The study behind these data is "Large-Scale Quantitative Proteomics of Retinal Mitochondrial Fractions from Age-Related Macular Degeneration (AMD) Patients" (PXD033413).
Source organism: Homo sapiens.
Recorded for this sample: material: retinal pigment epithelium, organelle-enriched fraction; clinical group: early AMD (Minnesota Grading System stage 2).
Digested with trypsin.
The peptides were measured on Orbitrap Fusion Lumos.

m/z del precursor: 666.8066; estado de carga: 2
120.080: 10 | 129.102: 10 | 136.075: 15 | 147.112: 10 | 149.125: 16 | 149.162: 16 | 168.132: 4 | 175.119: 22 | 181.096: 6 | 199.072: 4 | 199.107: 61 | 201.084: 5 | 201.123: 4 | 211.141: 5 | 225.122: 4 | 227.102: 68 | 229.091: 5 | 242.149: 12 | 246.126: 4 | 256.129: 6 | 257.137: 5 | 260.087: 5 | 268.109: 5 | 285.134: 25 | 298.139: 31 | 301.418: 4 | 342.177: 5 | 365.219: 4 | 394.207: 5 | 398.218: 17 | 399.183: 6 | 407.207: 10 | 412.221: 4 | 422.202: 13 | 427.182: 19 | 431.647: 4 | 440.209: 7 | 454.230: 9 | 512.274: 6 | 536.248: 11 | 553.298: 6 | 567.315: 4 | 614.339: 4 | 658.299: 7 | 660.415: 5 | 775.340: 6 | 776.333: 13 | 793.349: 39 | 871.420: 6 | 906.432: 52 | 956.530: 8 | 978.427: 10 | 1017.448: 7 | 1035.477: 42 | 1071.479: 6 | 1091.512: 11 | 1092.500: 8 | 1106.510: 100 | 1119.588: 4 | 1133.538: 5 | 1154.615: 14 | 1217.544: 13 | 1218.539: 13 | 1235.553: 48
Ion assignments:
m/z 175.119: y1
m/z 199.107: a2
m/z 201.084: EA internal
m/z 227.102: b2
m/z 242.149: LQ internal
m/z 298.139: b3
m/z 407.207: y3
m/z 427.182: b4
m/z 536.248: y4
m/z 658.299: parent-NH3(2+)
m/z 775.340: y6-H2O
m/z 793.349: y6
m/z 906.432: y7
m/z 1035.477: y8
m/z 1106.510: y9
m/z 1217.544: y10-H2O
m/z 1218.539: y10-H2O M+1
m/z 1235.553: y10
Shortlist:
* PEAELQEETMR (high)
Modified residues: none
Calculated mass: 1331.6027 Da
Precursor mass error: -3.1 ppm
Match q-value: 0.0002
Species: Homo sapiens
Residues whose order the peaks leave open: Q6-E7, T9-M10